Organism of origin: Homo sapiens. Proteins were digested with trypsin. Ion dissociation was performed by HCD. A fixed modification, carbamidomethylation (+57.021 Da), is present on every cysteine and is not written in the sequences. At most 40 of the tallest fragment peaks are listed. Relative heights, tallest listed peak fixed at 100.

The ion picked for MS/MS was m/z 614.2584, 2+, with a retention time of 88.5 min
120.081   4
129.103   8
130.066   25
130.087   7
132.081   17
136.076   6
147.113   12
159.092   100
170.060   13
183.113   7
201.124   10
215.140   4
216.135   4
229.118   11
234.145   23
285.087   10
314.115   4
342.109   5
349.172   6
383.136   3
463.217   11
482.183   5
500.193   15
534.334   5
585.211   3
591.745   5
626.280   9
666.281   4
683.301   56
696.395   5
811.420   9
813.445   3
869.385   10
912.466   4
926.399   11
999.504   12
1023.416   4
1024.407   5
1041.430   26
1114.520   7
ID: WN[Deamidated]GWGYNDSK
Chance of being right: 99%
Formula: C56H70N14O18 | Mass error: +2.4 ppm | Backbone bonds with an ion: 9 of 9 | Taxon: Homo sapiens | Order not fixed by the main ion series: none
Matched peaks: imm(W) 159.09; y6 683.30; y9 1041.43; y2 234.15; y1 147.11; y4 463.22; y8 926.40; b2-NH3 285.09; y7 869.39; y5 626.28; y1-H2O 129.10; y1-NH3 130.09; y3 349.17; imm(Y) 136.08; b3-NH3 342.11; y9-NH3 1024.41; y6-NH3 666.28; y9-H2O 1023.42; y2-H2O 216.14; b5-NH3 585.21